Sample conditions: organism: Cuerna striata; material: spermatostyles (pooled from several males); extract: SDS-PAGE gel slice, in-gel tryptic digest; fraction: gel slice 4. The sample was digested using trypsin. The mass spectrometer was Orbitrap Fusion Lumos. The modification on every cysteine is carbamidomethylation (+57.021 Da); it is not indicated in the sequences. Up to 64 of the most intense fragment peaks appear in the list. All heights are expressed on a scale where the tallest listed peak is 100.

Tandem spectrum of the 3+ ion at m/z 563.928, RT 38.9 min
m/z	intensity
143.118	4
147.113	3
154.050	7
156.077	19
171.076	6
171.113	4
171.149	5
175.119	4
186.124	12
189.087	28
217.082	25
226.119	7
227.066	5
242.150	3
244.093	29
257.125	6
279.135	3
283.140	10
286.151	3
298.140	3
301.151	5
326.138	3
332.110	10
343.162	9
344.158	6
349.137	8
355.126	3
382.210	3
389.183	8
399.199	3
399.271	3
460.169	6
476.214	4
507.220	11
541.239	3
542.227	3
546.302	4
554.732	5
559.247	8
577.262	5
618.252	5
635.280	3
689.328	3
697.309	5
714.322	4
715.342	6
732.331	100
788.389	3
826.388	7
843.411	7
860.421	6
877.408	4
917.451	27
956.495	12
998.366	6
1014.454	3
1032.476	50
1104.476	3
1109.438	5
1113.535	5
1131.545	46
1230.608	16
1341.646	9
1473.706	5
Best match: SEDQVVDGKPQYSTH - very strong, 99%
PTMs: none
Theoretical neutral mass: 1688.7642 Da
Bonds covered: 13 of 14
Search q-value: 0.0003
Measured neutral mass: 1688.762 Da
Stretches of unproven order: S1-E2
Fragment assignments:
156.077 y1
186.124 GK internal
189.087 a2
217.082 b2
226.119 PQ internal
244.093 DQ internal
257.125 y2
301.151 DGK internal
332.110 b3
343.162 DQV internal
344.158 y3
389.183 PQY internal
460.169 b4
476.214 PQYS internal
507.220 y4
577.262 PQYST internal
618.252 y5-NH3
635.280 y5
714.322 y6-H2O
732.331 y6
860.421 y7
917.451 y8
1032.476 y9
1113.535 y10-H2O
1131.545 y10
1230.608 y11
1341.646 y12-NH3
1473.706 y13